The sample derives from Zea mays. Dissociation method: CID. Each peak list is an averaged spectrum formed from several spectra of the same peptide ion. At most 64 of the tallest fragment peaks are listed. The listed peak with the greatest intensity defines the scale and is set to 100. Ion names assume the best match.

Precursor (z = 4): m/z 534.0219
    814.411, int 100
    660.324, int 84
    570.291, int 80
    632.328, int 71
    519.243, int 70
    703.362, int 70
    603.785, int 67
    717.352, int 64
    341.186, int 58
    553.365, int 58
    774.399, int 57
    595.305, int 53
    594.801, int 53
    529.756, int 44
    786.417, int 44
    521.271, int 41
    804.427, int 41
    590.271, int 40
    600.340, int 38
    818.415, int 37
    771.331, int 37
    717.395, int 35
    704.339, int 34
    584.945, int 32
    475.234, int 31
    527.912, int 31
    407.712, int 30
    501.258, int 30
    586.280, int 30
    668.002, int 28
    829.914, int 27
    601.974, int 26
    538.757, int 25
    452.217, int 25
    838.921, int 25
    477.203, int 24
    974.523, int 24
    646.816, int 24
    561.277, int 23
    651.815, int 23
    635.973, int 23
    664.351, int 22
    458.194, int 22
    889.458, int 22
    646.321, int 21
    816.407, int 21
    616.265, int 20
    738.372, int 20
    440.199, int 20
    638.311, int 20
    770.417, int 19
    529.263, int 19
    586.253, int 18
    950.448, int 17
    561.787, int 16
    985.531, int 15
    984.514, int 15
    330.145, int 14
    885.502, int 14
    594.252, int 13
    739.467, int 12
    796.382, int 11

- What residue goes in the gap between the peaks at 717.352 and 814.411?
  The gap is 97.059, which matches proline (P), residue mass 97.053.

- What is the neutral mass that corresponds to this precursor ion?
  Result 2132.058 Da; calc: (m/z − 1.00728) × 4.

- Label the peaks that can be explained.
  341.186 y3, 570.291 y5, 717.352 y6, 814.411 y7, 407.712 y7^2+, 984.514 y9, 561.277 y10^2+, 774.399 y14^2+, 601.974 y16^3+, 668.002 y18^3+, 501.258 y18^4+, 330.145 b3, 458.194 b4, 586.253 b5, 771.331 b7, 603.785 b11^2+, 660.324 b12^2+, 452.217 y4-NH3, 796.382 y7-H2O, 829.914 y15-NH3^2+, 440.199 b4-H2O, 651.815 b12-NH3^2+, 529.756 precursor-NH3^4+, 561.787 y10^2+ iso1, 985.531 y9 iso1

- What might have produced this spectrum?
  MPTQQGQLQHGLPFTQHGK
P(correct): 0.99